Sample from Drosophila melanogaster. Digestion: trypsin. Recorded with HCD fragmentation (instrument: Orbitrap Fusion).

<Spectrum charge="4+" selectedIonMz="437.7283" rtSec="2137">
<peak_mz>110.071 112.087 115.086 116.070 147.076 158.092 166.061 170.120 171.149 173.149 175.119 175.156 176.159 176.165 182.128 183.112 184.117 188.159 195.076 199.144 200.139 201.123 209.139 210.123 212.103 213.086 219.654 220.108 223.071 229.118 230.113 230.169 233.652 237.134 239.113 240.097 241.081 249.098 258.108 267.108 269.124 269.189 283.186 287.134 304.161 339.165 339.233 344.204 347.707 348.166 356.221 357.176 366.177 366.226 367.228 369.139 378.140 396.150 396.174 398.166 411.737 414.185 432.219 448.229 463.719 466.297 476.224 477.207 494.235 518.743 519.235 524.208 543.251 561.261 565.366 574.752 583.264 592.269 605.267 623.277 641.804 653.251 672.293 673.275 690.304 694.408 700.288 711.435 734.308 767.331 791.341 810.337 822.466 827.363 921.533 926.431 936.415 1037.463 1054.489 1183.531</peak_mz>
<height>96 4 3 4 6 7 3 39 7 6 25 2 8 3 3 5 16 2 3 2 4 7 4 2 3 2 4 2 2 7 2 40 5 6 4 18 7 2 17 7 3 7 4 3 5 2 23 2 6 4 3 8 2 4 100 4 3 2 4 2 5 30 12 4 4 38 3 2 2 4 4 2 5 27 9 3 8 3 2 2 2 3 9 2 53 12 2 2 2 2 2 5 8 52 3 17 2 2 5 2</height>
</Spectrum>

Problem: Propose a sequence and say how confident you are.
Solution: (+229.16)-HVVEQVHEEQER
Confidence in the match: 99%

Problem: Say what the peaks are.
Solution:
367.228,b1
110.071,imm H
690.304,y5
827.363,y6
230.169,tag ion
466.297,b2
414.185,y6 2+
561.261,y4
175.119,y1
339.233,a1
240.097,internal EQ-H2O
258.108,internal EQ
926.431,y7
184.117,b1 2+
694.408,b4
432.219,y3
565.366,b3
672.293,y5-H2O
357.176,internal VEQ
583.264,y9-H2O 2+
822.466,b5
267.108,internal HE
201.123,internal VE-CO
171.149,internal VV-CO
229.118,internal VE
158.092,y1-NH3
347.707,b4 2+
237.134,internal VH
411.737,b5 2+
543.251,y4-H2O
304.161,y2
233.652,b2 2+
810.337,y6-NH3
1054.489,y8
518.743,y8-H2O 2+
112.087,imm R-NH3
239.113,internal HE-CO
283.186,b3 2+
209.139,internal VH-CO
463.719,y7 2+
519.235,y8-NH3 2+
348.166,internal VHE-H2O
287.134,y2-NH3
378.140,internal HEE-H2O
592.269,y9 2+
921.533,b6
396.150,internal HEE
1183.531,y9
249.098,internal HE-H2O
673.275,y5-NH3
494.235,internal EQVH
366.177,internal VHE
1037.463,y8-NH3
199.144,internal VV
339.165,internal VEQ-H2O
524.208,internal HEEQ
230.113,internal EQ-CO
641.804,y10 2+

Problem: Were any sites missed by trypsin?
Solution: No, none.

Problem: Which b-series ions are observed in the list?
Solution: b1, b2, b3, b4, b5 and b6.